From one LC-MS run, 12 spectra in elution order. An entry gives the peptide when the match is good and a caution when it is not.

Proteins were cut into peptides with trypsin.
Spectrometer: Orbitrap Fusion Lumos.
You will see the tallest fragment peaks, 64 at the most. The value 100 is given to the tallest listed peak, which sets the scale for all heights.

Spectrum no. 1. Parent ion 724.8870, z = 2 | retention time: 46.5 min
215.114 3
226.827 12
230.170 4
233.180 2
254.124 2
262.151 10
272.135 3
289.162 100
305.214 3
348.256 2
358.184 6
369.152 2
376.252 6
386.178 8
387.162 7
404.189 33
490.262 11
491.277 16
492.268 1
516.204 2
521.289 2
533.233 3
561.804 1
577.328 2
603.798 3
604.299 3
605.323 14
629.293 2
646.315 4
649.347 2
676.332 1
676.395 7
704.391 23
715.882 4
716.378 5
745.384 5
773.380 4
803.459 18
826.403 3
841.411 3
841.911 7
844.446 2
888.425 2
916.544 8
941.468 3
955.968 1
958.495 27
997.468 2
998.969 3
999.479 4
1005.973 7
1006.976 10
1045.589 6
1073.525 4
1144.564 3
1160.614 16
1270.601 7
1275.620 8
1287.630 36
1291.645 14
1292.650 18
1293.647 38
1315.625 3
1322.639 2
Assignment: (tmtpro)-ADNVVLEN(deam)GGR 99%
Mass error: +0.2 ppm
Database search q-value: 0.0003
Neutral mass: 1447.759 Da
Matched peaks:
ion	m/z
y2-NH3	215.114
y3-NH3	272.135
y3	289.162
cleaved tag	305.214
a1	348.256
b1	376.252
y4-H2O	386.178
y4-NH3	387.162
y4	404.189
b2	491.277
y5-NH3	516.204
y5	533.233
a3	577.328
b3	605.323
y6-NH3	629.293
y6	646.315
a4	676.395
b4	704.391
precursor-H2O 2+	715.882
precursor-NH3 2+	716.378
y7	745.384
b5	803.459
y8	844.446
b6	916.544
y9-NH3	941.468
y9	958.495
b7	1045.589
y10	1073.525
b8	1160.614

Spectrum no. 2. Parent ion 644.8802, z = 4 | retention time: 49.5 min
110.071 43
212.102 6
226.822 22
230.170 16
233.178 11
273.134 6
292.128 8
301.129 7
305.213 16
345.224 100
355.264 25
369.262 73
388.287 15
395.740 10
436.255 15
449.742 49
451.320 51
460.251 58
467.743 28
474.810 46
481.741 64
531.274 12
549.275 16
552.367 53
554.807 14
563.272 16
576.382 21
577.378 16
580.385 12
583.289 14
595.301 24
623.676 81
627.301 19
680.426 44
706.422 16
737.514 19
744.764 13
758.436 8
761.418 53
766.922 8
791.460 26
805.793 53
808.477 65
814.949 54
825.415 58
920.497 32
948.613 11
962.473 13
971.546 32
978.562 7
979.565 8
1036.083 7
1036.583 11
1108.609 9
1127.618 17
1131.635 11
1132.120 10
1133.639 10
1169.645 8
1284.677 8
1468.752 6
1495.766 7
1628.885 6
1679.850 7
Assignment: (tmtpro)-K(tmtpro)PNPPIK(tmtpro)NEADN(deam)GLR 30%
Neutral mass: 2575.492 Da
Matched peaks:
ion	m/z
cleaved tag	305.213
y3	345.224
b1 2+	369.262
y4	460.251
b3 2+	474.810
b11 3+	706.422
b1	737.514
b12 3+	744.764
y12 2+	814.949
y14 2+	920.497
b3	948.613
y12	1628.885

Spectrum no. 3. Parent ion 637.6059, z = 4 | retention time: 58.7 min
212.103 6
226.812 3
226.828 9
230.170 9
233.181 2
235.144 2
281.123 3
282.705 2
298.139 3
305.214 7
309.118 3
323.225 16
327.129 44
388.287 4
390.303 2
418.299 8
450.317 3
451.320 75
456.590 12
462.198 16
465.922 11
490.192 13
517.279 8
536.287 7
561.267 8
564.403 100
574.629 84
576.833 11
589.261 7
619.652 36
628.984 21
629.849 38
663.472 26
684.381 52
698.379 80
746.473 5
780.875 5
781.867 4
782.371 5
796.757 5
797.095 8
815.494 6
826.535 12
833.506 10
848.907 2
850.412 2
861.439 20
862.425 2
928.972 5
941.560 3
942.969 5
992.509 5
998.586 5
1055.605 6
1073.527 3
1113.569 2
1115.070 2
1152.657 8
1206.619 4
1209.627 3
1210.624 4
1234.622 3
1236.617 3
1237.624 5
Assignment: no reliable match
Neutral mass: 2546.394 Da

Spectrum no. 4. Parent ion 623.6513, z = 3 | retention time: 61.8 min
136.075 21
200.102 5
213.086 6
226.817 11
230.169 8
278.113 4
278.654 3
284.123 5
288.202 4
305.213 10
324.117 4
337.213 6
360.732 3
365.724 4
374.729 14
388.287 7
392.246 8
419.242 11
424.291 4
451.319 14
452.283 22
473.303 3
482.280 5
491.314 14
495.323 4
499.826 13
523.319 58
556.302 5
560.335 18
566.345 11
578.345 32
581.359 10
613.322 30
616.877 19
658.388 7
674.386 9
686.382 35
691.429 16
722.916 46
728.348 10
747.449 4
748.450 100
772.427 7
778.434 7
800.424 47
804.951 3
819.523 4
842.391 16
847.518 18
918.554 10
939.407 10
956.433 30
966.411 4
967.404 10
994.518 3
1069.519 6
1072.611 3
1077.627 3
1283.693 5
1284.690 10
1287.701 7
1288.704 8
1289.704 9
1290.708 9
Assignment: (tmtpro)-FAYNINNN(deam)GHMLR 99%
Mass error: -0.2 ppm
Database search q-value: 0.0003
Neutral mass: 1867.932 Da
Matched peaks:
ion	m/z
immonium Y	136.075
y4 2+	278.654
y2	288.202
cleaved tag	305.213
y3	419.242
a1	424.291
b1	452.283
a2	495.323
b2	523.319
y4	556.302
y5	613.322
a3	658.388
b3	686.382
y6	728.348
a4	772.427
b4	800.424
y7	842.391
y8-NH3	939.407
y8	956.433
y9	1069.519

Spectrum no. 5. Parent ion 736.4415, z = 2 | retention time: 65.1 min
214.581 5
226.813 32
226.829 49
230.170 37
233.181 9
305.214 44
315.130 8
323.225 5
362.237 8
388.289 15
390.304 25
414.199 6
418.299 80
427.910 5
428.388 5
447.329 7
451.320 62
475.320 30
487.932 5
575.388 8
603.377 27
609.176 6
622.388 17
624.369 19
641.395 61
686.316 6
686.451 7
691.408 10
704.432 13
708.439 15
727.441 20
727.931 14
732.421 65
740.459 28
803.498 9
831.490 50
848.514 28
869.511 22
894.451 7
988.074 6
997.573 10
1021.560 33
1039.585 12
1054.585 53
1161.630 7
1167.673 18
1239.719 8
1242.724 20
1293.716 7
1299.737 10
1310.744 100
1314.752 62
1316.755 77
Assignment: (tmtpro)-LGQEVW(kyn)K(tmtpro) 90%
Mass error: -0.5 ppm
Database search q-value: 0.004
Neutral mass: 1470.868 Da
Matched peaks:
ion	m/z
cleaved tag	305.214
int(GQE)	315.130
a1	390.304
int(GQEV)	414.199
b1	418.299
a2	447.329
y1	451.320
b2	475.320
a3	575.388
b3	603.377
y2-NH3	624.369
y2	641.395
precursor-H2O 2+	727.441
precursor-NH3 2+	727.931
b4	732.421
y3	740.459
a5	803.498
b5	831.490
y4	869.511
y5	997.573
b6	1021.560
y6	1054.585

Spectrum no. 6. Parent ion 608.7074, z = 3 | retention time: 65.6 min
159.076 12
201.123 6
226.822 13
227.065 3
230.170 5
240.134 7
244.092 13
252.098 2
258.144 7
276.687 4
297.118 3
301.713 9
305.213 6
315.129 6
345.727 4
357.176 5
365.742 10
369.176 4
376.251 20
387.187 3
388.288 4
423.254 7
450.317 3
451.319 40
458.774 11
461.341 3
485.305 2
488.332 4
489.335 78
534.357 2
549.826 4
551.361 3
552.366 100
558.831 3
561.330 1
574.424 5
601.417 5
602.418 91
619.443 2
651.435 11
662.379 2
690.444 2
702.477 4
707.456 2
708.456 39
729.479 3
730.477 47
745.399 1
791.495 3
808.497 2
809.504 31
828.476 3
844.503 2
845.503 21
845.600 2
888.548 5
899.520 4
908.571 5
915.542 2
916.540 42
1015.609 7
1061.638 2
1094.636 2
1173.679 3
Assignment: (tmtpro)-ALIQN(deam)AVTGVTK(tmtpro) 99%
Mass error: -0.5 ppm
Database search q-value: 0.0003
Neutral mass: 1823.100 Da
Matched peaks:
ion	m/z
int(TG)	159.076
int(VT)	201.123
int(VTG-H2O)	240.134
int(QN(deam))	244.092
int(VTG)	258.144
y2 2+	276.687
cleaved tag	305.213
int(QN(deam)A)	315.129
y4-H2O 2+	345.727
int(IQN(deam))	357.176
b1	376.251
int(N(deam)AVT)	387.187
y1	451.319
a2	461.341
b2	489.335
y2-H2O	534.357
y2	552.366
a3	574.424
b3	602.418
y3	651.435
y4-H2O	690.444
a4	702.477
y4	708.456
b4	730.477
y5-H2O	791.495
y5	809.504
b5-NH3	828.476
b5	845.503
a6	888.548
b6-NH3	899.520
y6	908.571
b6	916.540
b7	1015.609
y8	1094.636
b9	1173.679

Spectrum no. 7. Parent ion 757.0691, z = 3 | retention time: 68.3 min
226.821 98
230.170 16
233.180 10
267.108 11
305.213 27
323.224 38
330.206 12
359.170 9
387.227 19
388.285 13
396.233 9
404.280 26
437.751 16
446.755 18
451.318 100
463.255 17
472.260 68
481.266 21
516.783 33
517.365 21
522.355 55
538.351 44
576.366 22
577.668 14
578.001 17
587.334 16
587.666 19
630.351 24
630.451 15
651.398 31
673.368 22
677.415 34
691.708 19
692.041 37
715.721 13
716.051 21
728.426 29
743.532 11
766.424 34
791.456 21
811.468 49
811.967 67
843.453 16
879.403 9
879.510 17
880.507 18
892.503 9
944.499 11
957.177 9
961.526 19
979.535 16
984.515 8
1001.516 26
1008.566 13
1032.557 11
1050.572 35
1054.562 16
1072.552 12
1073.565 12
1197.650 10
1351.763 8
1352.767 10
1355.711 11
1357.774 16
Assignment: (tmtpro)-TLGTNTSAFAGTDW(kyn)SK(tmtpro) 90%
Mass error: -1.3 ppm
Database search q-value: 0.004
Neutral mass: 2268.185 Da
Matched peaks:
ion	m/z
cleaved tag	305.213
y1	451.318
y2	538.351
b3	576.366
b4	677.415
y3	728.426
b5	791.456
y4	843.453
b6	892.503
y5	944.499
b7-H2O	961.526
b7	979.535
y6	1001.516
b8-H2O	1032.557
b8	1050.572
y7	1072.552
y7 iso1	1073.565
b9	1197.650

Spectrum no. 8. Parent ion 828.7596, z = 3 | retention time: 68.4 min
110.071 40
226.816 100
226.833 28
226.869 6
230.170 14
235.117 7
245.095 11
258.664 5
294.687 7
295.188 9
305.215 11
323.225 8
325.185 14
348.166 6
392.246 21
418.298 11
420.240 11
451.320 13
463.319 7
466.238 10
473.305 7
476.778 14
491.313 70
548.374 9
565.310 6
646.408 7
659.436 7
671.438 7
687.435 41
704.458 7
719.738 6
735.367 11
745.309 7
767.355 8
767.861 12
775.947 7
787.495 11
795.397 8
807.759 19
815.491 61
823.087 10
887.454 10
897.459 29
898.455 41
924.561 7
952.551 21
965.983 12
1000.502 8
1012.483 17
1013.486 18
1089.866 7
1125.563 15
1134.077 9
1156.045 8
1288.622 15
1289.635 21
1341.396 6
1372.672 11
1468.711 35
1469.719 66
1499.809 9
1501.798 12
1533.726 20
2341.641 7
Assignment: (tmtpro)-SVPVQHPM(ox)YIDGQFVTW(kyn)R 85%
Mass error: -0.9 ppm
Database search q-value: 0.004
Neutral mass: 2483.257 Da
Matched peaks:
ion	m/z
immonium H	110.071
cleaved tag	305.215
int(PVQ)	325.185
y2-NH3	348.166
b1	392.246
a2	463.319
y3	466.238
b2-H2O	473.305
b6 2+	476.778
b2	491.313
y4	565.310
a4	659.436
b4	687.435
a5	787.495
b5	815.491
precursor-NH3 3+	823.087
y7	897.459
a6	924.561
b6	952.551
y8	1012.483
y8 iso1	1013.486
y9	1125.563
y10	1288.622
y10 iso1	1289.635
y12-CH4SO	1468.711

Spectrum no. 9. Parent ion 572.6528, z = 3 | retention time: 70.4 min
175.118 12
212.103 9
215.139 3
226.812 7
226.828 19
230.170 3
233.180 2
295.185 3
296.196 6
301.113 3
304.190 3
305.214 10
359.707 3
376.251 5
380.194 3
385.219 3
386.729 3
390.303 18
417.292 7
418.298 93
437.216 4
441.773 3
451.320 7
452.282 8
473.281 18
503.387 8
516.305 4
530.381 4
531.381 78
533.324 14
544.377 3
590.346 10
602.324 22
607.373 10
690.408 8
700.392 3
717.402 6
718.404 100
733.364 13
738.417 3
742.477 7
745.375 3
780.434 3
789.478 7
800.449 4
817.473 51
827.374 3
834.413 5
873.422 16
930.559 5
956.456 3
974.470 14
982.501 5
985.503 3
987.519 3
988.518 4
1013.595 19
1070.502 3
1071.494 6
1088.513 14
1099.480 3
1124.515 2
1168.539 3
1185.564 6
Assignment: (tmtpro)-LIPNT(-h2o)GTMEANLR 60%; else (tmtpro)-LIPNTGT(-h2o)MEANLR 10%
Neutral mass: 1714.937 Da
Matched peaks (top candidate):
ion	m/z
y1	175.118
int(PN)	212.103
cleaved tag	305.214
y3-NH3	385.219
a1	390.303
b1	418.298
y8-H2O 2+	437.216
y4	473.281
a2	503.387
b2	531.381
y5	602.324
y6	733.364
b4	742.477
y7	834.413
y8-H2O	873.422
y9-H2O	956.456
y9	974.470
y10-H2O	1070.502
y10-NH3	1071.494
y10	1088.513
y11-NH3	1168.539
y11	1185.564

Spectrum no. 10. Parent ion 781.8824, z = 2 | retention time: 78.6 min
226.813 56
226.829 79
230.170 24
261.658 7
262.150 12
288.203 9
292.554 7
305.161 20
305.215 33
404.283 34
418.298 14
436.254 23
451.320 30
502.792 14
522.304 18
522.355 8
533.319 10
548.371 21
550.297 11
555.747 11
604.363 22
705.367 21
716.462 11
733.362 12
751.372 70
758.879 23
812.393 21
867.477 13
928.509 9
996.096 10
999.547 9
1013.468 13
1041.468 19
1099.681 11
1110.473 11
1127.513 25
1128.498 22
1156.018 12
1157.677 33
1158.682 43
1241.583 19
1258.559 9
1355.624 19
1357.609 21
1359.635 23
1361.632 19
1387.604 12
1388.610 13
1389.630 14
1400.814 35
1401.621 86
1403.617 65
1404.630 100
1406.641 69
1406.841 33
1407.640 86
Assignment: (tmtpro)-MNFDS(fo)NSLFR 90%
Mass error: -1.1 ppm
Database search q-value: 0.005
Neutral mass: 1561.750 Da
Matched peaks:
ion	m/z
y2-NH3	305.161
cleaved tag	305.215
b1	436.254
y4	522.304
b2	550.297
y9-NH3 2+	555.747
y6-H2O	733.362
y6	751.372
b4	812.393
y8	1013.468
b6	1041.468
b7-H2O	1110.473
y9	1127.513
b7	1128.498
b8	1241.583

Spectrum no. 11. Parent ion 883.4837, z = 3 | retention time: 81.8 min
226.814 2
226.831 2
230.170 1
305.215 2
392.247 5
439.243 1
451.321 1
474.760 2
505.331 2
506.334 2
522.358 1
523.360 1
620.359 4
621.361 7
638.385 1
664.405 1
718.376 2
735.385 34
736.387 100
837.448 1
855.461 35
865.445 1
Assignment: (tmtpro)-AMIEAGAAAVHFED(-h2o)QLASVK(tmtpro) 15%; else (tmtpro)-AMIEAGAAAVHFEDQLAS(-h2o)VK(tmtpro) 10%; else (tmtpro)-AMIEAGAAAVHFE(-h2o)DQLASVK(tmtpro) 10%
Neutral mass: 2647.429 Da
Matched peaks (top candidate):
ion	m/z
cleaved tag	305.215
y1	451.321

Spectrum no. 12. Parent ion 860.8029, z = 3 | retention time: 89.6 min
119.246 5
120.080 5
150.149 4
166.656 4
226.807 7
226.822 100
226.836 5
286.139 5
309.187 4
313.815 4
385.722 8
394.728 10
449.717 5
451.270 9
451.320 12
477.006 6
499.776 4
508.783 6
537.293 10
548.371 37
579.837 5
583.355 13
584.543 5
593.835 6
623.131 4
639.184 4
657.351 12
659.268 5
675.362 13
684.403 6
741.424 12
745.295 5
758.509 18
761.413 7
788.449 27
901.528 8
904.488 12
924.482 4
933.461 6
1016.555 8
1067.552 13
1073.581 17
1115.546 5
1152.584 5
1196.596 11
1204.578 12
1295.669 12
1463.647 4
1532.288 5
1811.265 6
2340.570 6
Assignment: (tmtpro)-AS(fo)PSLLDGIVVEYYGTPTPLR 45%; else (tmtpro)-ASPS(fo)LLDGIVVEYYGTPTPLR 45%
Neutral mass: 2579.387 Da
Matched peaks (top candidate):
ion	m/z
int(LDG)	286.139
y5	583.355
b4-H2O	657.351
b4	675.362
y6	684.403
y7	741.424
b5	788.449
b6	901.528
y8	904.488
b7	1016.555
y9	1067.552
b8	1073.581
y10	1196.596
y11	1295.669